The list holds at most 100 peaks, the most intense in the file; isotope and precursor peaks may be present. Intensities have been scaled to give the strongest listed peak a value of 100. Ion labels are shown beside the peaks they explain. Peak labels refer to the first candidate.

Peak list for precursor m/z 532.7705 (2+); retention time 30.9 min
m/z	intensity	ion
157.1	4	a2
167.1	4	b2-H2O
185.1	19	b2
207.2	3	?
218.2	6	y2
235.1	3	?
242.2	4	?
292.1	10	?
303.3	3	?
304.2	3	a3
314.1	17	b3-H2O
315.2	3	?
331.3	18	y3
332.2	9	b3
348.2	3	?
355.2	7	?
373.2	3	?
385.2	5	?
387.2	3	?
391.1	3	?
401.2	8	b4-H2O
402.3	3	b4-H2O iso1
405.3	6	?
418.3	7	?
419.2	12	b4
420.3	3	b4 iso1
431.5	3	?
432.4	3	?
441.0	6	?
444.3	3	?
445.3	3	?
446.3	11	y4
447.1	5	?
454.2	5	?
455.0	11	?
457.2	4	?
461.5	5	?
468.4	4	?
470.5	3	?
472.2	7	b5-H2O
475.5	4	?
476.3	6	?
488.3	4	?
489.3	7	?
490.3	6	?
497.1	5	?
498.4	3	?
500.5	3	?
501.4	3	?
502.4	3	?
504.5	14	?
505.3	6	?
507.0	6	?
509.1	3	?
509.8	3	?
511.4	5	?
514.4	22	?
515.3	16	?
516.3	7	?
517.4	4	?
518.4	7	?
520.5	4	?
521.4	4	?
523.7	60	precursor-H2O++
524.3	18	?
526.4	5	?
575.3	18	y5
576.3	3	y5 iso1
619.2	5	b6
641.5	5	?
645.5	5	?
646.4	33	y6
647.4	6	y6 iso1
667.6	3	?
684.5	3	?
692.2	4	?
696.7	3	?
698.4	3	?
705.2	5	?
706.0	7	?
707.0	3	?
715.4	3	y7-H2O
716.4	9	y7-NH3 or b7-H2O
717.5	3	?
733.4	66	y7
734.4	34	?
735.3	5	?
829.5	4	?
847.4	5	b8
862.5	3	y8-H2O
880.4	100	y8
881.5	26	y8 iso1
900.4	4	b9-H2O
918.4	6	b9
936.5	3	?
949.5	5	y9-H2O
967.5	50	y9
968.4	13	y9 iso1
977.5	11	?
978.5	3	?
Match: PSFSAEDIAK (0.99)
Modifications: none
Chemical formula: C47H73N11O17
Explained intensity: 58%
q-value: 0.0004
Cleavage: one end was not made by the enzyme
Residues whose order the peaks leave open: none

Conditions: The sample: run type: standard; material: synthetic tryptic peptide pool. The fragmentation method was CID, and the measurements were made on Orbitrap Fusion ETD. Fragment tolerance: 0.5 m/z. Origin: chemical peptide synthesis.